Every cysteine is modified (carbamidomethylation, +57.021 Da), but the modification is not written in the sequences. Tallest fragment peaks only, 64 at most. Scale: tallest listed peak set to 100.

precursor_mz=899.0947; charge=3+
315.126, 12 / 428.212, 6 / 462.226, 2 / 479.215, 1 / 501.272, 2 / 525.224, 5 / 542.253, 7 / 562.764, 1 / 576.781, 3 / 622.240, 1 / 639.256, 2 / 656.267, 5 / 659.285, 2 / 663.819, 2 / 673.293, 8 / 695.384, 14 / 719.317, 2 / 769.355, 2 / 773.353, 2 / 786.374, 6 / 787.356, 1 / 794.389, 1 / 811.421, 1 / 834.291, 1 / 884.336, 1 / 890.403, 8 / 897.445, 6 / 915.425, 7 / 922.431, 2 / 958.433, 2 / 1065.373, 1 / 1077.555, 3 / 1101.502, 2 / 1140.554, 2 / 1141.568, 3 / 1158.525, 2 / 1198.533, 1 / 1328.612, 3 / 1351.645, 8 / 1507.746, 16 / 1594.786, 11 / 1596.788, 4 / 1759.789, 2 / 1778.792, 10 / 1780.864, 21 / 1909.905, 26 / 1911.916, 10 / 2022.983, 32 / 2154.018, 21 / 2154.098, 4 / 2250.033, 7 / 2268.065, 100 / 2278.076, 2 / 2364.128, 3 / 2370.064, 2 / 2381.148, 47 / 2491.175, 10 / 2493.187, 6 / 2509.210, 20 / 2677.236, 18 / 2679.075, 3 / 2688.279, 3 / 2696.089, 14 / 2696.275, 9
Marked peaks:
695.384	y5+
897.445	y7+ +SD
1351.645	y11+
1507.746	y12+ +R
1594.786	y13+ +S
1780.864	y14+ +W
1909.905	y15+ +E
2022.983	y16+ +L
2154.018	y17+ +M
2268.065	y18+ +N
2381.148	y19+ +I
794.389	y19+++
2509.210	y20+ +Q
315.126	b3+ +DAQ
428.212	b4+ +I
542.253	b5+ +N
673.293	b6+ +M
786.374	b7+ +L
915.425	b8+ +E
1101.502	b9+ +W
2250.033	y18-H2O+
2364.128	y19-NH3+
2491.175	y20-H2O+
525.224	b5-NH3+
656.267	b6-NH3+
769.355	b7-NH3+
663.819	b11-H2O++
Best match: DAQINMLEWSRPDLESDPYIFR
Estimated confidence: 0.99
Modifications: none
Calculated monoisotopic mass: 2694.2748 Da
Precursor error: -4.6 ppm
Explained intensity: 75%
Cleavages seen: 12 of 21
From protein: Ig-like domain-containing protein (A0A8C9XAZ0)
Residues whose order the peaks leave open: D1-A2, P12-E15, S16-D17, P18-R22

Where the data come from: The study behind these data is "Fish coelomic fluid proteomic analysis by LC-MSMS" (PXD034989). The digest was prepared with trypsin. The instrument used was timsTOF Pro.